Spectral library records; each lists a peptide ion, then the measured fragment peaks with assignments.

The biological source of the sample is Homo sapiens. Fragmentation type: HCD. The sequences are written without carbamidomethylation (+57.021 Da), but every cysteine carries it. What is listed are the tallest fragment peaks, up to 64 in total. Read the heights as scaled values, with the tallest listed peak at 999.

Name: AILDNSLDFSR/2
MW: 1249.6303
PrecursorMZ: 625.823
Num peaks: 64
120.081 23 immonium F
129.102 23
136.076 104
157.134 999 a2+
159.113 25
175.119 72 y1+
182.081 38
183.113 42 internal SL-H2O
185.129 676 b2+
199.180 53 internal IL-CO
201.123 79 internal SL
202.082 35 internal NS
226.119 25
227.175 27 internal IL
229.118 116 internal LD
245.125 28 y2-NH3+
253.118 30
256.166 31
262.151 69 y2+
284.009 121
298.213 62 b3+
315.040 29
324.146 28
327.202 24
343.162 49 internal LDN
372.226 25
409.220 298 y3+
410.702 24 y7-H2O++
412.183 24
413.238 35 b4+
430.194 32 internal LDNS
448.137 23
465.252 36
471.986 37
496.994 34
507.970 68
516.244 25
524.247 299 y4+
533.761 29 y9++
566.279 85
579.279 25
588.294 101
594.300 25
603.304 201
616.313 42
637.330 246 y5+
660.378 23
660.876 23
699.310 26
720.358 42
724.364 308 y6+
757.394 41
820.397 24 y7-H2O+
821.379 98 y7-NH3+
838.405 582 y7+
892.421 27
935.413 35
936.409 126 y8-NH3+
953.433 906 y8+
964.405 28
1048.495 40
1049.500 98 y9-NH3+
1066.517 980 y9+
1211.683 156
ID confidence: near certain

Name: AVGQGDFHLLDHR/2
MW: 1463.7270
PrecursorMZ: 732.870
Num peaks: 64
101.071 43 immonium Q
110.071 88 immonium H
120.081 47 immonium F
129.102 101
133.043 26
136.076 26
143.117 237 a2+
147.113 30
171.112 160 b2+
175.118 237 y1+
183.149 24
185.165 61
186.087 81 internal GQ
187.144 33
213.160 30
226.119 30
228.135 29 b3+
229.119 27 internal LD
233.165 28
245.162 28
246.127 28
260.196 45
274.122 44
285.134 25 internal FH
294.167 55 y2-H2O+
295.152 30 y2-NH3+
296.196 58
312.177 999 y2+
314.208 29
331.234 29
358.137 32 internal GQGD
361.155 33
374.241 34
383.228 40
420.225 91
427.202 68 y3+
456.229 28
473.310 25
474.235 78
479.258 38 internal HLLD
533.308 55
540.287 70 y4+
555.281 25 y9++
610.802 25
611.805 31
620.344 53
642.264 26
647.815 88 y11++
653.374 108 y5+
724.365 27
784.378 37
790.430 105 y6+
812.364 50 b8+
813.378 26
826.400 31
925.450 48 b9+
937.497 84 y7+
983.454 54
1012.465 36
1109.548 119 y9+
1153.558 74 b11+
1253.612 28
1294.611 65
1295.633 35
ID confidence: near certain

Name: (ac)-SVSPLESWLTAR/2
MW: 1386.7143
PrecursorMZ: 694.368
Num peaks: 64
157.098 56 internal SP-CO
159.093 19 immonium W
159.114 30 internal VS-CO
169.098 21 internal VS-H2O
169.135 12
175.120 97 y1+
183.115 17
183.150 267 internal PL-CO
185.093 64 internal SP
187.109 48 internal VS
197.130 11 internal LT-H2O
201.125 13 a2+
203.122 28
211.109 742 b2-H2O+
211.144 190 internal PL
215.140 16 internal LT
229.120 327 b2+
231.117 38
243.135 25 internal LE
246.158 87 y2+
270.147 25
274.119 14 internal SW
280.167 28 internal SPL-H2O
288.157 89 a3+
298.142 155 b3-H2O+
298.178 56 internal SPL
312.194 17
316.152 181 b3+
330.178 23 y3-NH3+
340.189 202 internal PLE
347.206 205 y3+
357.252 12
395.195 62 b4-H2O+
399.226 20
409.211 53
413.205 38 b4+
427.221 113 internal SPLE
460.290 171 y4+
488.262 12
496.242 14
514.253 16
526.291 30 b5+
527.791 47 y9-H2O++
536.797 360 y9++
571.308 19 y10-H2O++
580.313 81 y10++
585.305 20
595.293 16
613.303 18 internal PLESW
646.371 177 y5+
655.333 15 b6+
715.391 13 y6-H2O+
726.385 15 internal PLESWL
733.404 504 y6+
844.435 48 y7-H2O+
862.447 524 y7+
957.523 12 y8-H2O+
975.532 257 y8+
1054.575 29 y9-H2O+
1055.570 31 y9-H2O+ M+1
1056.651 19
1057.659 20
1072.587 999 y9+
1159.619 172 y10+
ID confidence: near certain